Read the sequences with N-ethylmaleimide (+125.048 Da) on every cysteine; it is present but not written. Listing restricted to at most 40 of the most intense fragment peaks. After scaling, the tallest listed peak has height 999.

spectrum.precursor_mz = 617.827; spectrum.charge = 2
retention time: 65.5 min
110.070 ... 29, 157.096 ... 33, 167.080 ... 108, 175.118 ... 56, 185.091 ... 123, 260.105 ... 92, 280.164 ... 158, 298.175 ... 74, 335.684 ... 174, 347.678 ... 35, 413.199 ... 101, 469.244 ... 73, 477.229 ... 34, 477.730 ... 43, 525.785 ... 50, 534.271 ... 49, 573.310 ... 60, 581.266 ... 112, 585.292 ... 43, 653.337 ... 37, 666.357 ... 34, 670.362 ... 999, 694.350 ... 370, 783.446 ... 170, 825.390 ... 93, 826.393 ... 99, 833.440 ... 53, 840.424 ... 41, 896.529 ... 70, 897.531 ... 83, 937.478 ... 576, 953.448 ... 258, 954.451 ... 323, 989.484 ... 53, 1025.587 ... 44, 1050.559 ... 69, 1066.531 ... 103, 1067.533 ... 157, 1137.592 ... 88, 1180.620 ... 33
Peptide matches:
- PSLPSLAQMYK | good
PTMs: none
Calculated mass: 1233.6427 Da
Matched intensity: 27%
Cleavages seen: 4 of 10
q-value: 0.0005
Protein: Proteophosphoglycan ppg4 (FGENESH: predicted gene_11.99, A0A0K3CM17)
Residues: 27-37
Measured neutral mass: 1233.639 Da
Stretches of unproven order: S5-K11
Peak labels: {"157.096": "a2+", "167.080": "b2-H2O+", "185.091": "b2+", "280.164": "b3-H2O+", "298.175": "b3+", "469.244": "y8++", "525.785": "y9++", "840.424": "y7+", "937.478": "y8+", "1050.559": "y9+", "1137.592": "y10+"}

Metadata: Species in the dataset: Yarrowia lipolytica and Rhodotorula toruloides. Sample details: strain: IFO0880; material: cells; method: label-free data-dependent acquisition, Orbitrap Fusion Lumos. The proteins had been digested by trypsin. Fragmentation method: HCD.